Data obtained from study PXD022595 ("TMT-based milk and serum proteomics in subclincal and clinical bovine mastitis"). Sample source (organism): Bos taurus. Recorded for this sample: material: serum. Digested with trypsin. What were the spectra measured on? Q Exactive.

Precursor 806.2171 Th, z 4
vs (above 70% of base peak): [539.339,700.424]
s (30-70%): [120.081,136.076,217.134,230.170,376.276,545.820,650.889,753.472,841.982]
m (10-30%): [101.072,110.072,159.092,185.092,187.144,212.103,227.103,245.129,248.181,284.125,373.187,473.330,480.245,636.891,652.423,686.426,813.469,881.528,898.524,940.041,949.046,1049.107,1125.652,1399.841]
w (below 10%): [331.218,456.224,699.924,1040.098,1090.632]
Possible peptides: {"(+229.16)-TEC(+57.02)LK(+229.16)PIVPEGLTLSPFQTLYK(+229.16)": 0.99}
Formula: C141[13C]12H248N29[15N]3O40S; Precursor error: +0.1 ppm; Matched intensity: 84%; Bonds covered: 14 of 21; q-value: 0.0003; Source protein: Complement component C6 (C6, Q29RU4); Position in protein: 702-723; Protein's organism: Bos taurus; Stretches of unproven order: E2-K5, P6-I7, P9-E10, L14-S15, P16-F17
Fragment ions: Q immonium (101.072), F immonium (120.081), Y immonium (136.076), int(SP) (185.092), int(PF-CO) (217.134), int(PE) (227.103), tag ion (230.170), int(PF) (245.129), int(PEG) (284.125), b1 (331.218), int(PFQ) (373.187), y1 (376.276), y2 (539.339), b5++ (545.820), b7++ (650.889), y3 (652.423), b8++ (700.424), y4 (753.472), b10++ (813.469), b11++ (841.982), y5 (881.528), b12++ (898.524), b13-H2O++ (940.041), b13++ (949.046), b15-H2O++ (1040.098), b15++ (1049.107), b5 (1090.632), y7 (1125.652), b8 (1399.841)